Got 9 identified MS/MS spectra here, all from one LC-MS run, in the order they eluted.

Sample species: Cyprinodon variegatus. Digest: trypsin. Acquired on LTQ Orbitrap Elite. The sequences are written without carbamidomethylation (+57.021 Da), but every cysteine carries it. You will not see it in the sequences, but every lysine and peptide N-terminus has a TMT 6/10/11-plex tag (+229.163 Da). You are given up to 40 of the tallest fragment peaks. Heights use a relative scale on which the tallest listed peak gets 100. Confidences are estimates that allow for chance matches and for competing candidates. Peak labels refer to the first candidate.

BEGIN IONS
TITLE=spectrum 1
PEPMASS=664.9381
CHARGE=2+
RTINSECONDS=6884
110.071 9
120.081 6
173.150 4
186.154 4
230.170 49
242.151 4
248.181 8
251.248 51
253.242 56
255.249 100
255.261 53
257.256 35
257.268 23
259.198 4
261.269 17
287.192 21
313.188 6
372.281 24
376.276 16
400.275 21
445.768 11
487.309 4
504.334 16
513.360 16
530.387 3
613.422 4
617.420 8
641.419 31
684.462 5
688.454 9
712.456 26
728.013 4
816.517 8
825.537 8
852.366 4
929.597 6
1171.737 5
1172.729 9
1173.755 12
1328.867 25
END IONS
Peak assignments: 376.276 = y1 +K, 504.334 = y2 +Q, 617.420 = y3 +I, 688.454 = y4 +A, 816.517 = y5 +Q, 929.597 = y6 +L, 287.192 = b1 +G, 400.275 = b2 +I, 513.360 = b3 +L, 641.419 = b4 +Q, 712.456 = b5 +A, 825.537 = b6 +I, 487.309 = y2-NH3, 259.198 = a1, 372.281 = a2, 613.422 = a4, 684.462 = a5, 1328.867 = prec, 313.188 = internal LQA, 230.170 = tag ion
Plausible peptides:
1) GILQAIQK (0.99)
Molecular formula: C55[13C]8H111N13[15N]2O15
Neutral mass: 1327.862 Da

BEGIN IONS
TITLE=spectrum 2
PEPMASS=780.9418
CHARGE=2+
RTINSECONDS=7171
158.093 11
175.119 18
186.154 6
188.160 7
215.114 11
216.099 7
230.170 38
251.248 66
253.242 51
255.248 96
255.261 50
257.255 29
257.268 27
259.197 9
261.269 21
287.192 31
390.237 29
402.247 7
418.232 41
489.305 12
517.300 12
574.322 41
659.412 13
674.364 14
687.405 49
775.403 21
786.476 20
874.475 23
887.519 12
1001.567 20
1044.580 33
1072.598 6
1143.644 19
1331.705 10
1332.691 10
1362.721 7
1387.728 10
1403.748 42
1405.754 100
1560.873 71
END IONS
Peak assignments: 175.119 = y1 +R, 402.247 = y4 +GLG, 674.364 = y8, 775.403 = y9 +T, 874.475 = y10 +V, 1044.580 = y12 +GL, 1143.644 = y13 +V, 287.192 = b1 +G, 418.232 = b2 +M, 517.300 = b3 +V, 574.322 = b4 +G, 687.405 = b5 +L, 786.476 = b6 +V, 887.519 = b7 +T, 1001.567 = b9 +GG, 1072.598 = b10 +A, 158.093 = y1-NH3, 215.114 = y2-NH3, 259.197 = a1, 390.237 = a2, 489.305 = a3, 659.412 = a5, 1560.873 = prec, 216.099 = internal TGG, 230.170 = tag ion
Plausible peptides:
1) GMVGLVTGGASGLGR (0.99)
Molecular formula: C63[13C]4H118N19[15N]O20S
From protein: 3-hydroxyacyl-CoA dehydrogenase type-2 (A0A3Q2DZR4)
Neutral mass: 1559.869 Da

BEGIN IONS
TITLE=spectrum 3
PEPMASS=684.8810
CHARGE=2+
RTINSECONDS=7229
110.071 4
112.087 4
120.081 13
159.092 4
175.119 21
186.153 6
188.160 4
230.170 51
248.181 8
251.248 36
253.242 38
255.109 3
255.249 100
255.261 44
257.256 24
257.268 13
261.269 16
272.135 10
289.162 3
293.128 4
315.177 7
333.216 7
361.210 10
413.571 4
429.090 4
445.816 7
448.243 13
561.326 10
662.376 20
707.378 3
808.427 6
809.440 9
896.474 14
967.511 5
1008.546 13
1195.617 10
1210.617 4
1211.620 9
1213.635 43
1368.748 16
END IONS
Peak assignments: 175.119 = y1 +R, 289.162 = y2 +N, 707.378 = y6, 808.427 = y7 +T, 1008.546 = y9 +SL, 361.210 = b1 +M, 448.243 = b2 +S, 561.326 = b3 +L, 662.376 = b4 +T, 809.440 = b5 +F, 896.474 = b6 +S, 967.511 = b7 +A, 272.135 = y2-NH3, 333.216 = a1, 1368.748 = prec, 112.087 = immonium R-NH3, 120.081 = immonium F, 230.170 = tag ion
Plausible peptides:
1) MSLTFSAINR (0.99)
Molecular formula: C57[13C]4H102N15[15N]O17S
From protein: Hexose-6-phosphate dehydrogenase (glucose 1-dehydrogenase) (A0A3Q2CHZ9)
Neutral mass: 1367.747 Da

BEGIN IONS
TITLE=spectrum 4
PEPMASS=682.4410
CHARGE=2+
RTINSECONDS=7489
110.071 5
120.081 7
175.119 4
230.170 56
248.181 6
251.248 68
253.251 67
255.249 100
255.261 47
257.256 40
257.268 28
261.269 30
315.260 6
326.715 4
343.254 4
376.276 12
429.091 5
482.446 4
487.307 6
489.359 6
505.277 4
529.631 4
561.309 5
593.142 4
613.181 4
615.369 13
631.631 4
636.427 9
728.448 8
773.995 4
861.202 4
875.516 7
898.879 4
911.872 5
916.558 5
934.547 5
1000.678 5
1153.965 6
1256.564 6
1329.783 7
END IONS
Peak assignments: 376.276 = y1 +K, 489.359 = y2 +I, 636.427 = y3 +F, 343.254 = b1 +L, 487.307 = b3 +GS, 615.369 = b4 +Q, 728.448 = b5 +L, 875.516 = b6 +F, 315.260 = a1, 120.081 = immonium F, 230.170 = tag ion
Plausible peptides:
1) LGSQLFIK (0.85)
2) other (0.15)
Molecular formula: C59[13C]8H112N12[15N]2O15
Neutral mass: 1362.867 Da

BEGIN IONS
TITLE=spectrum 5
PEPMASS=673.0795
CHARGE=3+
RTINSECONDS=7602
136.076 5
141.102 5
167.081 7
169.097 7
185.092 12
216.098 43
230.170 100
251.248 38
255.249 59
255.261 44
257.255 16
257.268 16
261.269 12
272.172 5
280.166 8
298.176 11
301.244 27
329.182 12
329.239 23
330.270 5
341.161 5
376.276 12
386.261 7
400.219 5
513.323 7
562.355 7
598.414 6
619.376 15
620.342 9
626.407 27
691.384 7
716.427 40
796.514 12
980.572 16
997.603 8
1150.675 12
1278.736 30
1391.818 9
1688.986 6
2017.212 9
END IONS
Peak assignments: 272.172 = y2 +PR, 980.572 = y6, 1150.675 = y8 +AV, 1278.736 = y10 +GA, 1391.818 = y11 +I, 1688.986 = y14 +PSL, 329.239 = b1 +V, 513.323 = b3 +PS, 626.407 = b4 +L, 796.514 = b6 +IG, 301.244 = a1, 598.414 = a4, 2017.212 = prec, 280.166 = internal PSL-H2O, 298.176 = internal PSL, 136.076 = immonium Y, 230.170 = tag ion
Plausible peptides:
1) VPSLIGAAVTYSKPR (0.99)
Molecular formula: C87[13C]8H159N21[15N]2O24
From protein: ATP synthase subunit g (A0A3Q2G031)
Neutral mass: 2016.217 Da

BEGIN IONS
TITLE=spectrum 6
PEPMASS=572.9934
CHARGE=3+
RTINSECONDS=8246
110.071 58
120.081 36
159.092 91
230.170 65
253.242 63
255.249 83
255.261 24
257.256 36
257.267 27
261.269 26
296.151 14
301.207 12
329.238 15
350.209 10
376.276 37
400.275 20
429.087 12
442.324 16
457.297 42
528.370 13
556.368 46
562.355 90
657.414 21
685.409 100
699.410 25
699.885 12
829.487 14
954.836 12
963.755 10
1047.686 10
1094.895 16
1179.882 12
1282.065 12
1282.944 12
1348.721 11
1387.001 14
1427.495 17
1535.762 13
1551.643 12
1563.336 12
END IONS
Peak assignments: 376.276 = y1 +K, 562.355 = y2 +W, 699.410 = y3 +H, 350.209 = y3²⁺, 301.207 = b1 +A, 400.275 = b2 +V, 457.297 = b3 +G, 556.368 = b4 +V, 685.409 = b5 +E, 699.885 = y9-H2O²⁺, 528.370 = a4, 657.414 = a5, 110.071 = immonium H, 120.081 = immonium F, 159.092 = immonium W, 230.170 = tag ion
Plausible peptides:
1) AVGVEWFHWK (0.99)
Molecular formula: C79[13C]8H123N17[15N]2O17
From protein: Microfibril associated protein 4 (A0A3Q2CUR8)
Neutral mass: 1715.958 Da

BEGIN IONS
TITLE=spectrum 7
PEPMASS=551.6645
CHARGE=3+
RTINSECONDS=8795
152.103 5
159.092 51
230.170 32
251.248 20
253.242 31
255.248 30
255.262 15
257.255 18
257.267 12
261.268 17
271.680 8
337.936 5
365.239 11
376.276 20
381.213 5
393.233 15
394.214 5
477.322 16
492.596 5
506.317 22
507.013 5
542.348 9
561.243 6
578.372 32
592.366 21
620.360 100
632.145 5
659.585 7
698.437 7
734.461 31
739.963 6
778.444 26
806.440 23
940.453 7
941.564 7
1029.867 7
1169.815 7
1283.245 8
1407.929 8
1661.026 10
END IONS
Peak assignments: 376.276 = y1 +K, 477.322 = y2 +T, 578.372 = y3 +T, 734.461 = y5 +GV, 393.233 = b1 +Y, 506.317 = b2 +L, 620.360 = b3 +N, 806.440 = b4 +W, 365.239 = a1, 592.366 = a3, 778.444 = a4, 159.092 = immonium W, 230.170 = tag ion
Plausible peptides:
1) YLNWIGVTTK (0.99)
Molecular formula: C73[13C]8H127N15[15N]2O19
Neutral mass: 1651.972 Da

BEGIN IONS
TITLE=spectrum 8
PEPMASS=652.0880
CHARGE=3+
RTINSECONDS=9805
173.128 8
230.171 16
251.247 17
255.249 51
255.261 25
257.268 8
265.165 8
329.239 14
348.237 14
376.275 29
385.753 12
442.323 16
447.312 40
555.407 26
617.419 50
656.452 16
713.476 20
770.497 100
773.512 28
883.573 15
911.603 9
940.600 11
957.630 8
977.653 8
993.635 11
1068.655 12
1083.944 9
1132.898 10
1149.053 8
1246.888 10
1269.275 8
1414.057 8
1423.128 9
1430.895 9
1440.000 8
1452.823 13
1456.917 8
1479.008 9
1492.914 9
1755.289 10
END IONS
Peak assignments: 376.275 = y1 +K, 447.312 = y2 +A, 617.419 = y4 +GL, 773.512 = y6 +GV, 329.239 = b1 +V, 442.323 = b2 +L, 555.407 = b3 +I, 656.452 = b4 +T, 713.476 = b5 +G, 770.497 = b6 +G, 883.573 = b7 +L, 940.600 = b8 +G, 1068.655 = b9 +Q, 230.171 = tag ion
Plausible peptides:
1) VLITGGLGQLGVGLAK (0.99)
Molecular formula: C84[13C]8H162N20[15N]2O23
From protein: L-threonine 3-dehydrogenase, mitochondrial (A0A3Q2DTY4)
Neutral mass: 1953.242 Da

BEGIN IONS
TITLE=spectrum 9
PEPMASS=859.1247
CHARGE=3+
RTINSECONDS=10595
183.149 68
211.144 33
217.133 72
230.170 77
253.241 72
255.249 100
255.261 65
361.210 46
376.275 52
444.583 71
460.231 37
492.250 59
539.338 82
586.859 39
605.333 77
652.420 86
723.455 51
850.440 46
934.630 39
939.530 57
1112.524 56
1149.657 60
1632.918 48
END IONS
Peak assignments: 376.275 = y1 +K, 539.338 = y2 +Y, 652.420 = y3 +L, 723.455 = y4 +A, 939.530 = y6 +ES, 1149.657 = y8 +PI, 361.210 = b1 +M, 492.250 = b2 +M, 605.333 = b3 +L, 850.440 = b6 +TGS, 183.149 = internal PI-CO, 211.144 = internal PI, 230.170 = tag ion
Plausible peptides:
1) MMLTGSSSSPFAPIESALYK (0.99)
Molecular formula: C110[13C]8H189N23[15N]2O34S2
From protein: Transmembrane protein 38B (A0A3Q2ECP9)
Neutral mass: 2574.352 Da